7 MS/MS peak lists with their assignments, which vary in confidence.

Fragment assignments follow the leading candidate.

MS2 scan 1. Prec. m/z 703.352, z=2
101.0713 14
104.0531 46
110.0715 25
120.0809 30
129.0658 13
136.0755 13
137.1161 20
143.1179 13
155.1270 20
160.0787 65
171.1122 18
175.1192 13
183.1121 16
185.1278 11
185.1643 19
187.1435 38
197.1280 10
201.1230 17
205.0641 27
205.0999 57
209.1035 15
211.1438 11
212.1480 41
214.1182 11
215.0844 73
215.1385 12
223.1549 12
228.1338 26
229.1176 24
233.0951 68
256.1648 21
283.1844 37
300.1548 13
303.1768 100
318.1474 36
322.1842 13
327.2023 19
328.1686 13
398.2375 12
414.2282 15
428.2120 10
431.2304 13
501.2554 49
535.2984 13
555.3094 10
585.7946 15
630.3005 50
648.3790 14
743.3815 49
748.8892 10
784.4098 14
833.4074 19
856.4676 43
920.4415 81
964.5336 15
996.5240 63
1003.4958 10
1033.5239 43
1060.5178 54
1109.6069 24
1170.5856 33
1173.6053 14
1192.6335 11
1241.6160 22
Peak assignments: 155.13: y1, 212.15: y2, 283.18: y3, 414.23: y4, 501.26: y5, 630.30: y6, 743.38: y7, 856.47: y8, 1003.50: y9, 1060.52: y10, 1173.61: y11, 233.10: b2, 137.12: y1-18, 996.52: y10-64, 1109.61: y11-64, 215.08: b2-18, 328.17: b3-18, 205.10: a2, 318.15: IGM[+15.9949] internal, 431.23: IGM[+15.9949]L internal, 104.05: imm. M
Best hit: MTIGM[+15.9949]LIESMAGK[+8.0142] - secure

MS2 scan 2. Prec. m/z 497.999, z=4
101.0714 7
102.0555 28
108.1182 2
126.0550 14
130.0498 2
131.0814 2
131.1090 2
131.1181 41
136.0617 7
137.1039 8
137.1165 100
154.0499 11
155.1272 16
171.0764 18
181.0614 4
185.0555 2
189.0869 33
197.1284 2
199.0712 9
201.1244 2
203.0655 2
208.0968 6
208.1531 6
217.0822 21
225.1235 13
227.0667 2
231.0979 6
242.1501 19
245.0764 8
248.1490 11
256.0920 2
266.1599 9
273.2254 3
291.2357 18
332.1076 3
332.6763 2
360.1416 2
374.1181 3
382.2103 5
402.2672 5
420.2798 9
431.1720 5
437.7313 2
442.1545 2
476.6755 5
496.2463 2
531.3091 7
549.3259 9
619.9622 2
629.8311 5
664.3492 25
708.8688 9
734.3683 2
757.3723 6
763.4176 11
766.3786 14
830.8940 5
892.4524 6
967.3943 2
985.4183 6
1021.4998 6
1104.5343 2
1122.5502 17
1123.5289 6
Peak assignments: 155.13: y1, 291.24: y2, 420.28: y3, 549.33: y4, 664.35: y5, 332.68: y5(2+), 763.42: y6, 382.21: y6(2+), 892.45: y7, 1021.50: y8, 1122.55: y9, 629.83: y10(2+), 708.87: y12(2+), 766.38: y13(2+), 830.89: y14(2+), 242.15: b2, 137.12: y1-18, 273.23: y2-18, 402.27: y3-18, 531.31: y4-18, 266.16: y4-18(2+), 437.73: y7-18(2+), 1104.53: y9-18, 757.37: y13-18(2+), 225.12: b2-17, 332.11: SED internal, 360.14: TEE internal, 374.12: DEE internal, 496.25: K[+8.0142]TEE internal, 101.07: imm. Q, 102.06: imm. E
Best hit: LQSEDSAK[+8.0142]TEEVDEEK[+8.0142]K[+8.0142] - secure

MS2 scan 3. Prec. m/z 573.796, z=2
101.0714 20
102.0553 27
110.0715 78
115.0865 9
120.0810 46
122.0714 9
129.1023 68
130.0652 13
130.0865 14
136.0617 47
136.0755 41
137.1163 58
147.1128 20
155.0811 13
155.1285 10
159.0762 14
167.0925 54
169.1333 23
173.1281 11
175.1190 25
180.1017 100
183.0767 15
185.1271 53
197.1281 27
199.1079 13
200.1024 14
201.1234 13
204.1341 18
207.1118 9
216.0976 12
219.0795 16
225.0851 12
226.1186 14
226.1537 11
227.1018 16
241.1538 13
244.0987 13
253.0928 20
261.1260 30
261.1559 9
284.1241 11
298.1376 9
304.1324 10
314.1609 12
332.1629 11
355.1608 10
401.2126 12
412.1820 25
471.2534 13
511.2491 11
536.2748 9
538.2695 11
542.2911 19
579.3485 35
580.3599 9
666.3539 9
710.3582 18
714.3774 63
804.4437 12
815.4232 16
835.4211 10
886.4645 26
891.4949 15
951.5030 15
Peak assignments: 147.11: y1, 204.13: y2, 714.38: y6, 815.42: y7, 886.46: y8, 261.13: b2, 332.16: b3, 129.10: y1-18, 130.09: y1-17, 197.13: b2-64, 101.07: imm. Q
Best hit: IM[+15.9949]ATPE[+57.0215]QVGK - outside chance

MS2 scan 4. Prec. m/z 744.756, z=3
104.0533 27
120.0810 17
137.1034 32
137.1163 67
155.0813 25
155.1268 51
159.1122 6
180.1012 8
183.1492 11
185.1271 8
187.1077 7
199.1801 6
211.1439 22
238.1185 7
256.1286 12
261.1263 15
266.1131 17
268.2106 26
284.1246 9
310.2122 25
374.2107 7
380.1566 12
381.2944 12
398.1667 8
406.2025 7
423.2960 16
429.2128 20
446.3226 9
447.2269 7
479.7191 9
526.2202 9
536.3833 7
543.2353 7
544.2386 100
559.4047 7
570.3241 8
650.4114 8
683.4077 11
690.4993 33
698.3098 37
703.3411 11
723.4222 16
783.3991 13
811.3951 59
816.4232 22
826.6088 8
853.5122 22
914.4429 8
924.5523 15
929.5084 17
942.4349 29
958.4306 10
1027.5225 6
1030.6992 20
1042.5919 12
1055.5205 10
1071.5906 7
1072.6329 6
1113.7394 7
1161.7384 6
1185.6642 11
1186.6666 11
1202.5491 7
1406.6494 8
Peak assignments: 155.13: y1, 268.21: y2, 381.29: y3, 690.50: y6, 826.61: y7, 1030.70: y9, 1161.74: y10, 429.21: b3, 544.24: b4, 698.31: b6, 811.40: b7, 406.20: b7(2+), 958.43: b8, 479.72: b8(2+), 1202.55: b10, 1406.65: b12, 137.12: y1-18, 783.40: a7, 723.42: prec-64(3+), 155.08: PG internal, 183.15: PL-28 internal, 211.14: PL internal, 261.13: LM[+15.9949] internal, 310.21: PLV internal, 374.21: LM[+15.9949]L internal, 423.30: PLVL internal, 446.32: K[+8.0142]PLV internal, 536.38: PLVLL internal, 104.05: imm. M, 120.08: imm. F
Best hit: R[+10.0083]FDDPGLM[+15.9949]LMGFK[+8.0142]PLVLLK[+8.0142] - favoured; R[+10.0083]FDDPGLMLM[+15.9949]GFK[+8.0142]PLVLLK[+8.0142] - outside chance

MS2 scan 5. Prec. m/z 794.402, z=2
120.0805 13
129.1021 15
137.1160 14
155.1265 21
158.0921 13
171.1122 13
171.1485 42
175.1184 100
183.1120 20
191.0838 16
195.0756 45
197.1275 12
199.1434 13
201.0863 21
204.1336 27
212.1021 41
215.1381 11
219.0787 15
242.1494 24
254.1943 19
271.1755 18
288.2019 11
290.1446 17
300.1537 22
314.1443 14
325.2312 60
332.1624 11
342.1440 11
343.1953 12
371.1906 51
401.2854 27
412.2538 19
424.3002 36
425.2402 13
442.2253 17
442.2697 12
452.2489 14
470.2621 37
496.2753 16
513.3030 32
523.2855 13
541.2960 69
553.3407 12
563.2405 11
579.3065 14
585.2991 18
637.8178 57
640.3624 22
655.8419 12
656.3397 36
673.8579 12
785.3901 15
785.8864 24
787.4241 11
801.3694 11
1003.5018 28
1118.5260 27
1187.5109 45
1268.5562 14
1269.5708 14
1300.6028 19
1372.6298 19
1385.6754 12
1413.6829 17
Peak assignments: 175.12: y1, 288.20: y2, 401.29: y3, 787.42: y6, 1003.50: y8, 1118.53: y9, 637.82: y10(2+), 199.14: b2, 585.30: b5, 801.37: b7, 1187.51: b10, 1300.60: b11, 1413.68: b12, 158.09: y1-17, 271.18: y2-17, 513.30: y4-17, 1372.63: y11-17, 171.15: a2, 785.39: prec-18(2+), 785.89: prec-17(2+)
Best hit: VVDRDSEE[+57.0215]AEIIR - uncertain; VVDRDSEEAE[+57.0215]IIR - outside chance

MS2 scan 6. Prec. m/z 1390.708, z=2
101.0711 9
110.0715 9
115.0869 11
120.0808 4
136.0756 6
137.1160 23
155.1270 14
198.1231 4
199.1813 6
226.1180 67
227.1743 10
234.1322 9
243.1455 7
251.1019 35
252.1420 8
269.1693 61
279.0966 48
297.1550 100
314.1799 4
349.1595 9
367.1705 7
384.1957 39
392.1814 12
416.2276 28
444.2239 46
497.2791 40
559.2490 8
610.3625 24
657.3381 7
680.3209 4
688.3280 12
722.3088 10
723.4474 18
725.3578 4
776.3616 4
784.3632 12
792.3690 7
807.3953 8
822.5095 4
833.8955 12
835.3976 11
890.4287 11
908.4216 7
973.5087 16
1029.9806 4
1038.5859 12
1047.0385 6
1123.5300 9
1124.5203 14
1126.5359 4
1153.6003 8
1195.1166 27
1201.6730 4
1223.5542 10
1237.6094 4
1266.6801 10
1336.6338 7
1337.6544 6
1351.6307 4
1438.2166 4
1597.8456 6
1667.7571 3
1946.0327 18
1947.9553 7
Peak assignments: 155.13: y1, 269.17: y2, 384.20: y3, 497.28: y4, 610.36: y5, 723.45: y6, 822.51: y7, 1038.59: y9, 1153.60: y10, 1597.85: y14, 1946.03: y18, 973.51: y18(2+), 1047.04: y19(2+), 1195.12: y22(2+), 279.10: b2, 392.18: b3, 688.33: b6, 835.40: b7, 137.12: y1-18, 252.14: y2-17, 367.17: y3-17, 251.10: a2, 807.40: a7, 198.12: PQ-28 internal, 199.18: IL-28 internal, 226.12: PQ internal, 227.17: IL internal, 297.16: PQA internal, 349.16: PGGH internal, 444.22: PQAF internal, 101.07: imm. Q, 110.07: imm. H, 120.08: imm. F, 136.08: imm. Y
Best hit: DYIPQAFPGGHSMILDSEVLLIDNK[+8.0142] - secure

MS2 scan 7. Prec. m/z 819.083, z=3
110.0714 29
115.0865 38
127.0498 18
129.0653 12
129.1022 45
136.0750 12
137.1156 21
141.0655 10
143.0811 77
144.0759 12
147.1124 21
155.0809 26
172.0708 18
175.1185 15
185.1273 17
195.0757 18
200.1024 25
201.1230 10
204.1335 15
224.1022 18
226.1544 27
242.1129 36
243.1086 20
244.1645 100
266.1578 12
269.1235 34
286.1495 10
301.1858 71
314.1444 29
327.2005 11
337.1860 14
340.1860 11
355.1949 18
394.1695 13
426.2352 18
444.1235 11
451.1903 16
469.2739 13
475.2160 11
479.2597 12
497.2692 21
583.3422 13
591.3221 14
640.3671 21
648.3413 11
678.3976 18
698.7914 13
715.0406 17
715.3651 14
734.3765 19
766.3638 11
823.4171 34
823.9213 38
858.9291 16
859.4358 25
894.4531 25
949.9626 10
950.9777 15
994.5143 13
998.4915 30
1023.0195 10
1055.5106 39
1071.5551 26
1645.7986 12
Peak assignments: 147.11: y1, 244.16: y2, 583.34: y5, 998.49: y9, 823.42: y14(2+), 858.93: y15(2+), 894.45: y16(2+), 994.51: y18(2+), 1023.02: y19(2+), 1071.56: y20(2+), 143.08: b2, 200.10: b3, 314.14: b4, 129.10: y1-18, 226.15: y2-18, 355.19: y3-18, 394.17: b5-17, 451.19: b6-17, 115.09: a2, 286.15: a4, 224.10: PGS-18 internal, 242.11: PGS internal, 243.11: AGN internal, 269.12: GNP internal, 340.19: PLE internal, 426.24: PGSLA internal, 497.27: PGSLAA internal, 648.34: PIDH[+57.0215]K internal, 110.07: imm. H, 823.92: y14(2+) isotope, 859.44: y15(2+) isotope
Best hit: AAGNPGSLAAPIDH[+57.0215]KPC[+57.0215]SAPLEPK - outside chance; AAGNPGSLAAPID[+57.0215]HKPC[+57.0215]SAPLEPK - outside chance; AAGNPGSLAAPIDHK[+57.0215]PC[+57.0215]SAPLEPK - outside chance; AAGNPGSLAAPIDHKPC[+57.0215]SAPLE[+57.0215]PK - outside chance

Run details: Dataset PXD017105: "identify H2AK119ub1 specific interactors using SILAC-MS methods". In terms of species, the sample is from Homo sapiens. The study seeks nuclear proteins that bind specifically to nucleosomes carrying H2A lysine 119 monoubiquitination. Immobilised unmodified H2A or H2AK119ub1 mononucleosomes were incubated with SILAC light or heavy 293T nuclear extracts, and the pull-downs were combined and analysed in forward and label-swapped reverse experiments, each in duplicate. Digestion enzyme: trypsin. Fragmentation was carried out by HCD, with Q Exactive as the instrument.